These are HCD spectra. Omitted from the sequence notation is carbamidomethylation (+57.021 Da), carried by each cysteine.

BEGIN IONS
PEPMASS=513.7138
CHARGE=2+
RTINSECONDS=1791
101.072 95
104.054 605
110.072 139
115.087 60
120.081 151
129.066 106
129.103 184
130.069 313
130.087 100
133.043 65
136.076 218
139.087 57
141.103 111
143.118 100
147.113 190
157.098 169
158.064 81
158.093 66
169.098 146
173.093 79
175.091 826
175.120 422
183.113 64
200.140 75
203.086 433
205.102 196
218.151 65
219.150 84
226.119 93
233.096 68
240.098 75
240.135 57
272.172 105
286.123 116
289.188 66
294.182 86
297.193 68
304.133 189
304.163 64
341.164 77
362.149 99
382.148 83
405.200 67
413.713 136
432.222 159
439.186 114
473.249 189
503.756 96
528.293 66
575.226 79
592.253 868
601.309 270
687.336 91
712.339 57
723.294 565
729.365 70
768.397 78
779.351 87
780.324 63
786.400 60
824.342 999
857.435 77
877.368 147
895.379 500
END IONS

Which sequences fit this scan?
1. MATMCQER | confident

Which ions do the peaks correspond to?
101.072 (immonium Q) | 104.054 (immonium M) | 133.043 (immonium C(cam)) | 158.093 (y_1-NH3) | 173.093 (int AT) | 175.091 (a_2) | 175.120 (y_1) | 203.086 (b_2) | 205.102 (int TM-CO) | 233.096 (int TM) | 286.123 (b_3-H2O) | 304.133 (b_3) | 304.163 (y_2) | 362.149 (y_5 2+) | 432.222 (y_3) | 439.186 (y_7-H2O 2+) | 575.226 (y_4-NH3) | 592.253 (y_4) | 723.294 (y_5) | 824.342 (y_6) | 877.368 (y_7-H2O) | 895.379 (y_7)

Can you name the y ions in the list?
y1, y2, y3, y4, y5, y6 and y7.

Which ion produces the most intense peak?
The identity of the m/z 824.342 peak is y_6: the last 6 residues (TMCQER), charge 1+.

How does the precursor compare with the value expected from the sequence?
Using the theoretical m/z of 513.7119, one obtains an error of +3.7 ppm.